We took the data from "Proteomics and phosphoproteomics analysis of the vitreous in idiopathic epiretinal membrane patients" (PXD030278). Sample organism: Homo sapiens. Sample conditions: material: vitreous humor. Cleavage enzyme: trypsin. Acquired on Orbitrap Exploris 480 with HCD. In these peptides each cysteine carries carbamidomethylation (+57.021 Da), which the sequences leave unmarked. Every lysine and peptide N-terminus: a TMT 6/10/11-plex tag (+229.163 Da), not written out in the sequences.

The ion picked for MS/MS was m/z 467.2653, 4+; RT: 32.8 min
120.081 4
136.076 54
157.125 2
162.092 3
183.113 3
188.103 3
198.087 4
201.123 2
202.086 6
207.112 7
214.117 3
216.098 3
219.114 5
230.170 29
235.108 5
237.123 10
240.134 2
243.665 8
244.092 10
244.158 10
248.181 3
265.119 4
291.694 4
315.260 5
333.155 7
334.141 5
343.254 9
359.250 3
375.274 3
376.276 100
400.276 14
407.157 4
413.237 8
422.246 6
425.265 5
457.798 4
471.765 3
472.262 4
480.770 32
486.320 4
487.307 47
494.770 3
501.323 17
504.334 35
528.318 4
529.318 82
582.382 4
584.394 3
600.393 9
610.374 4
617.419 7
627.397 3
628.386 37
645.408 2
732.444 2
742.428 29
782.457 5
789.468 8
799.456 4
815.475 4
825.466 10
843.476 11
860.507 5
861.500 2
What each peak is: Imm-Y = 136.08 | int. NT-CO = 188.10 | int. NT-H2O = 198.09 | int. YA-CO = 207.11 | int. VN = 214.12 | int. NT = 216.10 | whole tag = 230.17 | int. YA = 235.11 | int. TY-CO = 237.12 | int. AGD = 244.09 | y2-NH3(2+) = 244.16 | int. TY = 265.12 | a1 = 315.26 | b1 = 343.25 | y1-NH3 = 359.25 | y1 = 376.28 | b2 = 400.28 | int. YAGD = 407.16 | y6-NH3(2+) = 422.25 | y2-H2O = 486.32 | y2-NH3 = 487.31 | a3 = 501.32 | y2 = 504.33 | b3 = 529.32 | y3-NH3 = 600.39 | b4-H2O = 610.37 | y3 = 617.42 | b4 = 628.39 | y4 = 732.44 | b5 = 742.43 | y5 = 789.47 | b6-H2O = 825.47 | b6 = 843.48 | y6 = 860.51
Peptide call: LGEVNTYAGDLQK
Confidence: confident, 99%
Modifications: only the fixed ones
Calculated mass: 1865.0300 Da
Precursor mass error: +1.1 ppm
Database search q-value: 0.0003
Source protein: Apolipoprotein A-IV (APOA4, P06727)
Residues: 66-78
Species: Homo sapiens
Residues the ladder does not order: none